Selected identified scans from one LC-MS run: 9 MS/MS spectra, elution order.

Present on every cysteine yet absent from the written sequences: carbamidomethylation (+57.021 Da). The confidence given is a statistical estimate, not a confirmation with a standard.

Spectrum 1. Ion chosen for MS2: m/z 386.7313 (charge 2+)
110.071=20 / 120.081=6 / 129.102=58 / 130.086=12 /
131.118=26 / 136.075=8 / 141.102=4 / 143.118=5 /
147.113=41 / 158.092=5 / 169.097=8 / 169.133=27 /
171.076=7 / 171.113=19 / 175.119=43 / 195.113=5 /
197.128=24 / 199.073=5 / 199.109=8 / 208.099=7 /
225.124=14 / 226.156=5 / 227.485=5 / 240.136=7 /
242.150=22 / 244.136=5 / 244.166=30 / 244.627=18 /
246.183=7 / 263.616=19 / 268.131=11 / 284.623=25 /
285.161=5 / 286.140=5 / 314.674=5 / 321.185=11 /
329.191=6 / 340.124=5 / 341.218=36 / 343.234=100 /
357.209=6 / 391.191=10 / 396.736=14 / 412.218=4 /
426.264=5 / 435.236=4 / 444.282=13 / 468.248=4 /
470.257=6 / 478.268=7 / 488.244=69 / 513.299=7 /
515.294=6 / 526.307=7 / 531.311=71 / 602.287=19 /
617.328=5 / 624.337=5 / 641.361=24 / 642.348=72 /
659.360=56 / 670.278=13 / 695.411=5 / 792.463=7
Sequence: IQSTPVK 99%
Modified residues: none; Calculated monoisotopic mass: 771.4491 Da; Explained intensity: 49%
Interpreted peaks:
129.102 → y1-18
130.086 → y1-17
147.113 → y1
169.133 → int. PV-28
171.113 → int. TP-28
197.128 → int. PV
199.109 → int. TP
225.124 → b2-17
242.150 → b2
246.183 → y2
268.131 → int. STP-18
286.140 → int. STP
321.185 → y6-18^2+
343.234 → y3
412.218 → b4-18
444.282 → y4
513.299 → y5-18
531.311 → y5
641.361 → y6-18
642.348 → y6-17

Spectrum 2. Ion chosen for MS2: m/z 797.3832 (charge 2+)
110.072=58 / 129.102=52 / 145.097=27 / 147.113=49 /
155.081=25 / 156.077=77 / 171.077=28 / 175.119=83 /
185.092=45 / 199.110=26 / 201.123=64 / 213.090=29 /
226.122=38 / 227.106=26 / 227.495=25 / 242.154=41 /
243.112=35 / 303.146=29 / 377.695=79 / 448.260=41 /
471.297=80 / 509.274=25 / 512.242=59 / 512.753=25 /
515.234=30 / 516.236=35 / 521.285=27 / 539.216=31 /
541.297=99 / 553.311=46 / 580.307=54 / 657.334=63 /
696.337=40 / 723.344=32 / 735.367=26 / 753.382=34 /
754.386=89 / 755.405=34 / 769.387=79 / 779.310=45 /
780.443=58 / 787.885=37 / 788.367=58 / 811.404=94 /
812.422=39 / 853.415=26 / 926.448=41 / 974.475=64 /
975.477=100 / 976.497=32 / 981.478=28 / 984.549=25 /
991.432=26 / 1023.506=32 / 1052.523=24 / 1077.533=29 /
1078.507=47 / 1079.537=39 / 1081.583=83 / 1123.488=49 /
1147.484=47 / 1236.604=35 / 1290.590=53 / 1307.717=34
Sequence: LQNWAHEEDPQVK 90%
Modified residues: none; Calculated monoisotopic mass: 1592.7583 Da; Explained intensity: 14%
Interpreted peaks:
110.072 → imm(H)
129.102 → y1-18
147.113 → y1
242.154 → b2
471.297 → y4
981.478 → y8
991.432 → b8-17
1052.523 → y9
1123.488 → b9

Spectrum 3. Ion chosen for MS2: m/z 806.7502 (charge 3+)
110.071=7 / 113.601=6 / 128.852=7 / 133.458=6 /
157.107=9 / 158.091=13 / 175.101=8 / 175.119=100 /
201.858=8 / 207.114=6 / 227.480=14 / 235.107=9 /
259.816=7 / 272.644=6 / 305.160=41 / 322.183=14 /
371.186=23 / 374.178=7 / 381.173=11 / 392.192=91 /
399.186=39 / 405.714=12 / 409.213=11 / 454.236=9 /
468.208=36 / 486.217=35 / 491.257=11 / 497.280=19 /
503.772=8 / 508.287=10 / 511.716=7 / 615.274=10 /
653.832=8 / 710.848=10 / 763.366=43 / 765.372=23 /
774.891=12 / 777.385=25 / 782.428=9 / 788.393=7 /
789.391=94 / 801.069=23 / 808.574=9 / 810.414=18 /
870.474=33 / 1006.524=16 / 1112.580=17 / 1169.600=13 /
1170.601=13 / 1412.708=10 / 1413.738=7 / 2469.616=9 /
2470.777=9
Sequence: RPAGSVQNPVYHNQPLYPAPGR 90%
Modified residues: none; Calculated monoisotopic mass: 2417.2353 Da; Explained intensity: 36%
Interpreted peaks:
110.071 → imm(H)
157.107 → y1-18
158.091 → y1-17
175.119 → y1
405.714 → b8^2+
454.236 → b9^2+
491.257 → y9-17^2+
497.280 → y5
503.772 → b10^2+
653.832 → b12^2+
710.848 → b13^2+
774.891 → b14^2+
801.069 → parent-17^3+
810.414 → b8
870.474 → y8
1006.524 → b10
1112.580 → y10
1169.600 → b11
1170.601 → b11 13C
1412.708 → y12

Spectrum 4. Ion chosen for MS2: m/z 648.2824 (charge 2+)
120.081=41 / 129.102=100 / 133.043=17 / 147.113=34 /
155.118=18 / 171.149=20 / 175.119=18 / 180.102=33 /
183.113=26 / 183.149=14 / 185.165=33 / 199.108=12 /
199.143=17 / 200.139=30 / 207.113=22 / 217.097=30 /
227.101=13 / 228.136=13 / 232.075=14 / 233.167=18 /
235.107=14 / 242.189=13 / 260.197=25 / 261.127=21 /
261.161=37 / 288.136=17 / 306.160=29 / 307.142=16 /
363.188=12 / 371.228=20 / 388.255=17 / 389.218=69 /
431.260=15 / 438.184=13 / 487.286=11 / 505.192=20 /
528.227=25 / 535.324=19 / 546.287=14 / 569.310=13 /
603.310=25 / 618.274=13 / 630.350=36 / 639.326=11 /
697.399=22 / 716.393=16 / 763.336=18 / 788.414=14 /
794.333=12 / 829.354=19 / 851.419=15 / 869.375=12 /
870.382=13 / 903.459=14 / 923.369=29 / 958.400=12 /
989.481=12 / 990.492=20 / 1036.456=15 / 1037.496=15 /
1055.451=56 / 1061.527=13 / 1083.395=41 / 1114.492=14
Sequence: IVCCNLDDMR 90%
Modified residues: only the fixed ones; Calculated monoisotopic mass: 1294.5468 Da; Explained intensity: 13%
Interpreted peaks:
133.043 → imm(C(cam))
175.119 → y1
185.165 → a2
306.160 → y2
763.336 → y6
923.369 → y7
1083.395 → y8
Likely also present: LKPEYDIMCK, 2+, precursor 648.82. Ions: y1 147.113, y2 307.142, y3 438.184, y6 829.354, y7 958.400, b8 990.492, y8 1055.451

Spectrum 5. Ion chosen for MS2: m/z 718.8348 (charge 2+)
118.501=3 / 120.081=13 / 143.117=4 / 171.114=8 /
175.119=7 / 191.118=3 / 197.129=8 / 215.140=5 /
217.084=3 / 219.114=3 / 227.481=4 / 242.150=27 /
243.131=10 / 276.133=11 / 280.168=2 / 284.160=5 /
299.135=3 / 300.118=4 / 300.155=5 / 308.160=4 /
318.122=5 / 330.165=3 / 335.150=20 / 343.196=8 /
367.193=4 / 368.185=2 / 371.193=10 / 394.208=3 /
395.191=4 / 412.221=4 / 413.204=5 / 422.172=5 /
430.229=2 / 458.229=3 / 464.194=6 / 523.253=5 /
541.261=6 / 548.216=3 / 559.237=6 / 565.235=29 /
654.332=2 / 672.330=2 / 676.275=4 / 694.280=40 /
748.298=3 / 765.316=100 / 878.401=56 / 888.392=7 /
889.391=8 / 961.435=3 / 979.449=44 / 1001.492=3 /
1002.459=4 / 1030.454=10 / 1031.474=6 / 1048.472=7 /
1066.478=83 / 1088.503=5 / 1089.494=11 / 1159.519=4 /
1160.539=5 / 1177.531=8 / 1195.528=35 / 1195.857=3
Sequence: AGLESTLAETECR 99%
Modified residues: only the fixed ones; Calculated monoisotopic mass: 1435.6613 Da; Explained intensity: 77%
Interpreted peaks:
143.117 → int. GL-28
171.114 → int. GL
175.119 → y1
197.129 → int. TL-18
215.140 → int. TL
242.150 → b3
243.131 → int. LE
300.155 → int. GLE
318.122 → y2-17
330.165 → int. LES
335.150 → y2
343.196 → a4
371.193 → b4
430.229 → a5
458.229 → b5
464.194 → y3
541.261 → b6-18
548.216 → y4-17
565.235 → y4
676.275 → y5-18
694.280 → y5
748.298 → y6-17
765.316 → y6
878.401 → y7
961.435 → y8-18
979.449 → y8
1048.472 → y9-18
1066.478 → y9
1177.531 → y10-18
1195.528 → y10
Likely also present: GAFASLSELHCDK, 2+, precursor 717.84. Ions: b3 276.133, y3 422.172, y7 888.392, y9 1088.503

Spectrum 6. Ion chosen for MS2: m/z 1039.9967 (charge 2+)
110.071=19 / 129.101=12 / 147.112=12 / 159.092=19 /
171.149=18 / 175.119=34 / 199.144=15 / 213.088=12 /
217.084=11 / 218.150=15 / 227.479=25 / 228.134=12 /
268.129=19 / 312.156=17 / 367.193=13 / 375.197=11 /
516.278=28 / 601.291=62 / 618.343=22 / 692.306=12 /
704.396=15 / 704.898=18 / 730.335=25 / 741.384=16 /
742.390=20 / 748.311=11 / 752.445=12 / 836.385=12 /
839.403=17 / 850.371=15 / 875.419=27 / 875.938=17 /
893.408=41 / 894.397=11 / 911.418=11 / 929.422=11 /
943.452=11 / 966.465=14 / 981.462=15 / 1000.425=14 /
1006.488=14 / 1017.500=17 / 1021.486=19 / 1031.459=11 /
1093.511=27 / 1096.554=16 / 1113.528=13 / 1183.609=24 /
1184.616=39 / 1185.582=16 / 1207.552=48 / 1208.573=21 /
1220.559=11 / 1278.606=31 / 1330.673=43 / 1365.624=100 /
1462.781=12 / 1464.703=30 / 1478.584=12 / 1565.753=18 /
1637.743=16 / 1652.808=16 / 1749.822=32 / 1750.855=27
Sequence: ESLPSTVSANSLYEPEAER 99%
Modified residues: none; Calculated monoisotopic mass: 2077.9804 Da; Explained intensity: 42%
Interpreted peaks:
175.119 → y1
217.084 → b2
312.156 → b3-18
375.197 → y3
601.291 → y5
730.335 → y6
875.419 → y16^2+
893.408 → y7
966.465 → y18-18^2+
1006.488 → y8
1093.511 → y9
1207.552 → y10
1278.606 → y11
1365.624 → y12
1464.703 → y13
1565.753 → y14
1652.808 → y15
1749.822 → y16

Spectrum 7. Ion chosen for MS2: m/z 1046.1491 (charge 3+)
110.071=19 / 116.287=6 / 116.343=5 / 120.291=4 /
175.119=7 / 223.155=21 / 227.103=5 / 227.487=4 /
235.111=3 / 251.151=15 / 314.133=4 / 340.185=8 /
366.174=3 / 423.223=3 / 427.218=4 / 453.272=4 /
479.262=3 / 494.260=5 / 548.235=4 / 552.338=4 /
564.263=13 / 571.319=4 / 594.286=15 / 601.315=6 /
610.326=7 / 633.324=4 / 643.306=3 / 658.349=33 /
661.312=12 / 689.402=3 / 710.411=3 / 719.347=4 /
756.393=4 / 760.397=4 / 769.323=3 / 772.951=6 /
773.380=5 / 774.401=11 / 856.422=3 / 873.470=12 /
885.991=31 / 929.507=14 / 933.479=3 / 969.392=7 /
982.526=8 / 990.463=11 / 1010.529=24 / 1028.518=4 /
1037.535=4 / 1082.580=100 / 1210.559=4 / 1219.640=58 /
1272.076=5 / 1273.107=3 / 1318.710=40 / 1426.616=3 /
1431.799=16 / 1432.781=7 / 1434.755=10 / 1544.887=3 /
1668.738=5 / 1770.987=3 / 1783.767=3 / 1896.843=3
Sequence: HIDIDPNNAHILDGNATDLQAECDAFEK 99%
Modified residues: only the fixed ones; Calculated monoisotopic mass: 3135.4204 Da; Explained intensity: 21%
Interpreted peaks:
110.071 → imm(H)
223.155 → a2
251.151 → b2
366.174 → b3
423.223 → y3
479.262 → b4
494.260 → y4
564.263 → b10^2+
594.286 → b5
769.323 → y6
969.392 → y8
990.463 → b9
1210.559 → y10
1272.076 → y23^2+
1426.616 → y12
1668.738 → y15
1783.767 → y16
1896.843 → y17

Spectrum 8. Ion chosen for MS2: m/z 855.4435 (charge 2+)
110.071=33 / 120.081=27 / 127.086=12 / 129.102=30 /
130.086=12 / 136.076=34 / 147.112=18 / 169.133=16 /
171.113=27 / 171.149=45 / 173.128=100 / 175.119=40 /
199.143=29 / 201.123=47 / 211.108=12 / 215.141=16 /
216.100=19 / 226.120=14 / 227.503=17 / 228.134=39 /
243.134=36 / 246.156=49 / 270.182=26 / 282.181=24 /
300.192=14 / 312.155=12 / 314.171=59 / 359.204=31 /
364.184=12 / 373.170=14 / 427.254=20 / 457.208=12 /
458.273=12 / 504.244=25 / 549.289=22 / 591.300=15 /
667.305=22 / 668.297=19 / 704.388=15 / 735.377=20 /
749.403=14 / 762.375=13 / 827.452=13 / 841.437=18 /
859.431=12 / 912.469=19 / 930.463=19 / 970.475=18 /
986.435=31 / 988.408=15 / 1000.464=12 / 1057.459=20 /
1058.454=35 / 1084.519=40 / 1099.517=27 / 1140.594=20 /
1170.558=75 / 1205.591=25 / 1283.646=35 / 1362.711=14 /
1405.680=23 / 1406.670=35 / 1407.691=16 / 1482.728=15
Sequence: LEALIAEEHLMVDAR 99%
Modified residues: none; Calculated monoisotopic mass: 1708.8818 Da; Explained intensity: 27%
Interpreted peaks:
110.071 → imm(H)
175.119 → y1
215.141 → a2
243.134 → b2
246.156 → y2
314.171 → b3
427.254 → b4
591.300 → y5
841.437 → y7
970.475 → y8
1099.517 → y9
1170.558 → y10
1283.646 → y11
Likely also present: VQNDIDIYSLTVDSK, 2+, precursor 855.43. Ions: y1 147.112, b2 228.134, b4 457.208, y5 549.289, y7 749.403, y8 912.469, y13 1482.728

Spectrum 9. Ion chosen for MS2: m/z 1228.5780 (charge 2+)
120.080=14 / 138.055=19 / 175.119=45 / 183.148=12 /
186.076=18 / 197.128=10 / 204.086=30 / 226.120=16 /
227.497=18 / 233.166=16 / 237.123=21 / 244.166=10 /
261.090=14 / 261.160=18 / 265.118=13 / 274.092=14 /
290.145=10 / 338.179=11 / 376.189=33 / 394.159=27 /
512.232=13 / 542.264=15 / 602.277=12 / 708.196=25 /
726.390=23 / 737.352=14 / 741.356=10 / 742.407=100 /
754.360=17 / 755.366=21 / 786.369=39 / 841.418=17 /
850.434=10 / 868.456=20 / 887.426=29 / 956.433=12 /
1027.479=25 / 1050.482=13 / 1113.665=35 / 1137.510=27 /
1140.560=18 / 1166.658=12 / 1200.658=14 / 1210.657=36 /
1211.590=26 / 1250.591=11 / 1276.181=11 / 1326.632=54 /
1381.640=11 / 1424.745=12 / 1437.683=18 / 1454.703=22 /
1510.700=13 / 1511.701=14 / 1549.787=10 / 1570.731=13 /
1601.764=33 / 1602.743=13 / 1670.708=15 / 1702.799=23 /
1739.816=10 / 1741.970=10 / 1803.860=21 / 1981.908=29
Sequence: FIDVPTLCEMLSYTPSPSQDR 99%
Modified residues: only the fixed ones; Calculated monoisotopic mass: 2455.1399 Da; Explained intensity: 26%
Interpreted peaks:
120.080 → imm(F)
175.119 → y1
233.166 → a2
261.160 → b2
290.145 → y2
376.189 → b3
786.369 → y7
887.426 → y8
1050.482 → y9
1137.510 → y10
1250.591 → y11
1381.640 → y12
1510.700 → y13
1511.701 → y13 13C
1670.708 → y14
1981.908 → y17

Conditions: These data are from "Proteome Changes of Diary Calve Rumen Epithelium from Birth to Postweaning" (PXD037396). The sample was obtained from Bos taurus. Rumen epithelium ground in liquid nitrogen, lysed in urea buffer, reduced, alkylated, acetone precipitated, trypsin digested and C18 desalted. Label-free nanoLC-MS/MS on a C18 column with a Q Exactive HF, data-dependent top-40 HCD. Sample conditions: strain: Holstein; material: rumen epithelium. enzyme=trypsin. Setup: Q Exactive HF, HCD.